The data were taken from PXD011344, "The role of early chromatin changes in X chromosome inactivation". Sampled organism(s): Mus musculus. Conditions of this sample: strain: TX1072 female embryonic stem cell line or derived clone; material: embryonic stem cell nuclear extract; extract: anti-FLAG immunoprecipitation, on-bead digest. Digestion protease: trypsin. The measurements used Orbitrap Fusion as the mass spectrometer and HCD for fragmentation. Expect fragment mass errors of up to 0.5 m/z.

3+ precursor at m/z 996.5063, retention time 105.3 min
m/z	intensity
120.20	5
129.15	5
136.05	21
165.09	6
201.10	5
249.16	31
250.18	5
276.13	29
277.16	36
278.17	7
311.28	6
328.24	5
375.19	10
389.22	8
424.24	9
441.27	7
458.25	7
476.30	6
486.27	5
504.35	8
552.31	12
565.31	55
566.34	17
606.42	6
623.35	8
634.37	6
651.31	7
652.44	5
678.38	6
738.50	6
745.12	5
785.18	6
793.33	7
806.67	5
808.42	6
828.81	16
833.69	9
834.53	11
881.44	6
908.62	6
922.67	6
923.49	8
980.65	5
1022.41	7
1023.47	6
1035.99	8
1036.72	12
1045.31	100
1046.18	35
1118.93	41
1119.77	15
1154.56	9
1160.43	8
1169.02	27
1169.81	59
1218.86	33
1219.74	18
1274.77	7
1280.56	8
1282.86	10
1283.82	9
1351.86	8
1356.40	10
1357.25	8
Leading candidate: YLFQVTFPFTASPHALEMTQIPSSFK
Estimated probability: 99%
PTMs: none
Chemical formula: C142H207N31O38S
Error: +1.1 ppm
Matched intensity: 58%
Backbone bonds with an ion: 12 of 25
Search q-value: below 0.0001
Organism: Mus musculus
Neutral mass: 2986.497 Da
Order taken from the database: Y1-L2, P8-S12, L16-Q20, P22-K26
Assigned peaks: y5+ 565.31; y6+ 678.38; y11+ 1280.56; y12+ 1351.86; y13++ 745.12; y14++ 793.33; y19++ 1045.31; y20++ 1118.93; y21++ 1169.02; y22++ 1218.86; y23++ 1282.86; y24++ 1356.40; b2+ 277.16; b3+ 424.24; b4+ 552.31; b5+ 651.31; y1-H2O+ 129.15; y2-H2O+ 276.13; y19-H2O++ 1035.99; b5-NH3+ 634.37; b7-H2O+ 881.44; a2+ 249.16; y21-H2O++ or y21-NH3++ 1160.43; immonium F 120.20; immonium Y 136.05; y5+ 13C 566.34